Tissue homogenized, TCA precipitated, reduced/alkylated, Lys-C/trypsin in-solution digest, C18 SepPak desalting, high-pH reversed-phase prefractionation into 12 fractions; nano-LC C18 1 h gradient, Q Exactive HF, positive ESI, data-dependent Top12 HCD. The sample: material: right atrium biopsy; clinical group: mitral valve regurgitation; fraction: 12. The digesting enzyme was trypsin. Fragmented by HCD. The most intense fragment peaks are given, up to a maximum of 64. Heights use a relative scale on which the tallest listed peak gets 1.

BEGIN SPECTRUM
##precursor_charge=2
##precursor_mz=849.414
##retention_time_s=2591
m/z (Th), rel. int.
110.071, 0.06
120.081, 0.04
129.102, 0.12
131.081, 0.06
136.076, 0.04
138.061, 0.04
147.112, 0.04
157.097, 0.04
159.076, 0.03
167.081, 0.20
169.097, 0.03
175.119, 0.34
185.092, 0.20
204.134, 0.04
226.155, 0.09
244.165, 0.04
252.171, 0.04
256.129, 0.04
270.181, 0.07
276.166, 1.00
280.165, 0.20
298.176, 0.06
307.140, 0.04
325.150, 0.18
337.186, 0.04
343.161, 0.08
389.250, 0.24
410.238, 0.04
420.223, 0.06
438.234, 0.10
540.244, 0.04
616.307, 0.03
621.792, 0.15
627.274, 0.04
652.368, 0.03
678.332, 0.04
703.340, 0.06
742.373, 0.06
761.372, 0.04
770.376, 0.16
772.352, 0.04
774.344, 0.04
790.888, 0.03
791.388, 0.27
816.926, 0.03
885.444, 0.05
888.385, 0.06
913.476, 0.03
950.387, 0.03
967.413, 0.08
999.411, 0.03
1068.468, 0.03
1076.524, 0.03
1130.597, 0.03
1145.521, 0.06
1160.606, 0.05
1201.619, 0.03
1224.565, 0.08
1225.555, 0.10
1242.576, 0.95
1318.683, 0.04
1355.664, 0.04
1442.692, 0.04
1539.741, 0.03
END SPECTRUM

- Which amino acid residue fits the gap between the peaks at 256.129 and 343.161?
  Delta = 87.032; match: serine (S) (residue mass 87.032).

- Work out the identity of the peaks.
  175.119 -> y1 +R, 276.166 -> y2 +T, 389.250 -> y3 +L, 540.244 -> y4 +C[Trioxidation], 627.274 -> y5 +S, 774.344 -> y6 +F, 888.385 -> y7 +N, 1145.521 -> y9 +KE, 1242.576 -> y10 +P, 621.792 -> y10^2+, 1355.664 -> y11 +I, 678.332 -> y11^2+, 1442.692 -> y12 +S, 1539.741 -> y13 +P, 770.376 -> y13^2+, 159.076 -> b2 +SA, 256.129 -> b3 +P, 343.161 -> b4 +S, 999.411 -> y8-18, 1224.565 -> y10-18, 1225.555 -> y10-17, 761.372 -> y13-18^2+, 325.150 -> b4-18, 438.234 -> b5-18, 131.081 -> a2, 157.097 -> int. PS-28, 167.081 -> int. PS-18, 169.097 -> int. AP, 185.092 -> int. PS, 226.155 -> int. PK, 280.165 -> int. PSI-18, 298.176 -> int. PSI, 616.307 -> int. PKENF, 652.368 -> int. PSIPKE, 703.340 -> int. PKENFS, 120.081 -> immonium F

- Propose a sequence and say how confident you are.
  1) SAPSIPKENFSC[Trioxidation]LTR, 0.90

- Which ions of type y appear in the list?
  y1, y2, y3, y4, y5, y6, y7, y9, y10, y11, y12 and y13.